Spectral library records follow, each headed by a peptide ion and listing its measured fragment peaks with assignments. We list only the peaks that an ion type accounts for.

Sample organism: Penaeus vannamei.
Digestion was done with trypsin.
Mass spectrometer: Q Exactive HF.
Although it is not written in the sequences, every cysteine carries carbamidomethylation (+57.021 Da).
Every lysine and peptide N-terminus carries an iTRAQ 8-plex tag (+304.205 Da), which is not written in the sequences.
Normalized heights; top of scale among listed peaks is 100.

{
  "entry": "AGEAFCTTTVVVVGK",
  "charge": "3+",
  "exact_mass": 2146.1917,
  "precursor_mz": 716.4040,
  "masses": [133.043, 171.149, 199.144, 376.247, 451.316, 508.338, 562.313, 607.406, 633.349, 706.475, 780.418, 805.544, 940.448, 1225.584],
  "heights": [18, 17, 13, 28, 50, 100, 13, 59, 35, 38, 40, 28, 21, 20],
  "ion": ["C(cam) immonium", "internal-VV-CO", "internal-VV", "b1", "y1", "y2", "b3", "y3", "b4", "y4", "b5", "y5", "b6", "b9-H2O"]
}
Conf.: almost certain, 99%

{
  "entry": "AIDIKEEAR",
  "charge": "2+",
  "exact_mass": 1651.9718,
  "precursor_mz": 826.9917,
  "masses": [112.087, 175.119, 246.156, 305.210, 375.198, 376.248, 489.329, 525.312, 604.356, 817.981, 818.478, 936.536, 1049.625, 1164.647, 1277.733, 1407.842],
  "heights": [9, 44, 58, 22, 25, 100, 22, 8, 60, 11, 15, 13, 62, 37, 40, 9],
  "ion": ["R-NH3 immonium", "y1", "y2", "intact tag", "y3", "b1", "b2", "y6²⁺", "b3", "p-H2O²⁺", "p-NH3²⁺", "y5", "y6", "y7", "y8", "b7"]
}
Conf.: almost certain, 99%

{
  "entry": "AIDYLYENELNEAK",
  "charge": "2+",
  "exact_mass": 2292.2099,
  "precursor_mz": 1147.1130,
  "masses": [136.076, 376.248, 451.316, 489.333, 522.356, 604.361, 765.445, 767.426, 880.511, 1043.581, 1121.621, 1172.607, 1413.719, 1415.698],
  "heights": [31, 100, 61, 34, 28, 84, 13, 43, 40, 17, 11, 15, 12, 14],
  "ion": ["Y immonium", "b1", "y1", "b2", "y2", "b3", "y4", "b4", "b5", "b6", "y7", "b7", "y9", "b9"]
}
Conf.: almost certain, 99%